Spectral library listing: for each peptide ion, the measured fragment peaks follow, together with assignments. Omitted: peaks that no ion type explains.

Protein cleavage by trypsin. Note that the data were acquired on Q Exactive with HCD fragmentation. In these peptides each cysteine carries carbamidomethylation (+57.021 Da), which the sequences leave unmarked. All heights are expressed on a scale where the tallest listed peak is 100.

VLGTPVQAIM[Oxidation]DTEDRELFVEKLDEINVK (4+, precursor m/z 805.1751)
246.181;22 "y2"
254.150;15 "internal-LGT-H2O"
270.181;50 "b3"
272.160;19 "internal-LGT"
299.170;15 "internal-VQA"
325.186;97 "internal-PVQ"
343.233;16 "a4"
353.218;23 "b4-H2O"
360.224;36 "y3"
371.228;33 "b4"
396.223;58 "y10^3"
473.309;22 "y4"
602.351;40 "y5"
717.377;32 "y6"
830.464;31 "y7"
884.446;14 "y22^3"
884.779;34 "y22^3 M+1"
949.819;37 "y24^3"
950.153;100 "y24^3 M+1"
958.559;19 "y8"
1039.044;21 "y17^2"
1087.602;17 "y9"
1138.073;17 "y19-CH4SO^2"
1170.074;18 "y19^2"
1226.619;25 "y20^2"
1230.134;18 "y21-CH4SO^2"
1262.131;22 "y21^2"
1262.637;39 "y21^2 M+1"
Reliability: near certain, 99%

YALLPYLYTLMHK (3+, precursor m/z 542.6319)
129.102;9 "y1-H2O"
130.086;7 "y1-NH3"
136.076;100 "immonium Y"
147.113;8 "y1"
157.133;6 "internal-AL-CO"
185.128;8 "internal-AL"
187.144;3 "internal-TL-CO"
197.128;1 "internal-TL-H2O"
199.181;9 "internal-LL-CO"
207.113;33 "a2"
211.144;3 "internal-LP"
215.139;2 "internal-TL"
227.175;3 "internal-LL"
233.128;26 "internal-PY-CO"
235.107;25 "b2"
249.160;4 "internal-YL-CO"
261.123;21 "internal-PY"
266.161;9 "y2-H2O"
269.106;7 "internal-MH"
277.155;3 "internal-YL"
284.171;16 "y2"
298.212;1 "internal-ALL"
348.191;11 "b3"
374.207;11 "internal-LPY"
382.191;1 "internal-LMH"
415.212;8 "y3"
433.282;1 "a4"
461.275;2 "b4"
528.296;4 "y4"
558.329;2 "b5"
583.305;9 "y9^2"
629.344;7 "y5"
792.406;11 "y6"
905.491;9 "y7"
1068.556;3 "y8"
1165.609;5 "y9"
Reliability: near certain, 99%

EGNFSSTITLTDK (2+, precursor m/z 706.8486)
102.055;21 "a1"
120.081;80 "immonium F"
129.102;51 "y1-H2O"
130.086;35 "y1-NH3"
147.113;47 "y1"
169.061;41 "b2-H2O"
172.071;14 "internal-GN"
187.071;16 "b2"
187.144;17 "internal-TI-CO"
207.113;17 "internal-FS-CO"
215.139;13 "internal-TI"
217.097;13 "internal-FS-H2O"
235.108;19 "internal-FS"
262.139;24 "y2"
283.104;100 "b3-H2O"
301.114;35 "b3"
363.187;41 "y3"
430.172;15 "b4-H2O"
476.274;15 "y4"
517.204;10 "b5-H2O"
577.319;39 "y5"
690.403;12 "y6"
791.450;19 "y7"
878.481;30 "y8"
965.515;44 "y9"
Reliability: near certain, 99%

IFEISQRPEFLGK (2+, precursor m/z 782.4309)
120.081;61 "immonium F"
129.102;42 "y1-H2O"
130.086;16 "y1-NH3"
147.113;25 "y1"
186.124;14 "y2-H2O"
187.108;5 "y2-NH3"
201.123;5 "internal-IS"
204.134;65 "y2"
215.139;10 "internal-EI-CO"
216.098;4 "internal-SQ"
227.103;5 "internal-PE"
233.165;100 "a2"
243.134;5 "internal-EI"
249.123;11 "internal-FE-CO"
261.159;75 "b2"
277.118;23 "internal-FE"
317.218;19 "y3"
374.170;6 "internal-PEF"
390.202;48 "b3"
464.287;12 "y4"
587.832;14 "y10^2"
643.349;6 "y11-H2O^2"
652.353;18 "y11^2"
690.381;13 "y6"
725.887;26 "y12^2"
773.425;5 "parent-H2O^2"
846.485;11 "y7"
874.476;10 "b7"
957.520;4 "y8-NH3"
971.535;4 "b8"
974.540;9 "y8"
1061.573;54 "y9"
1072.576;7 "a9"
1100.574;19 "b9"
1174.656;28 "y10"
1219.645;6 "a10"
1247.643;16 "b10"
1285.687;7 "y11-H2O"
1286.687;8 "y11-H2O M+1"
1303.702;38 "y11"
1332.732;16 "a11"
1360.726;12 "b11"
1417.740;6 "b12"
1450.768;8 "y12"
Reliability: near certain, 99%

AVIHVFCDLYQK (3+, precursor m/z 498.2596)
110.071;42 "immonium H"
120.081;61 "immonium F"
129.102;35 "y1-H2O"
130.086;22 "y1-NH3"
133.043;15 "immonium C(cam)"
136.076;75 "immonium Y"
143.118;100 "a2"
147.113;30 "y1"
171.113;24 "b2"
201.123;10 "internal-DL-CO"
209.140;16 "internal-HV-CO"
223.155;10 "internal-IH-CO"
229.118;5 "internal-DL"
237.134;16 "internal-HV"
251.150;45 "internal-IH"
257.160;12 "y2-H2O"
258.145;22 "y2-NH3"
275.171;14 "y2"
276.065;6 "internal-CD"
292.129;11 "internal-YQ"
350.218;26 "internal-VIH"
389.149;6 "internal-CDL"
421.256;13 "b4"
423.133;6 "internal-FCD"
438.234;19 "y3"
520.324;11 "b5"
551.319;10 "y4"
605.289;10 "y9^2"
666.347;10 "y5"
667.398;5 "b6"
826.375;6 "y6"
942.445;6 "b8"
973.445;14 "y7"
1072.514;8 "y8"
Reliability: near certain, 99%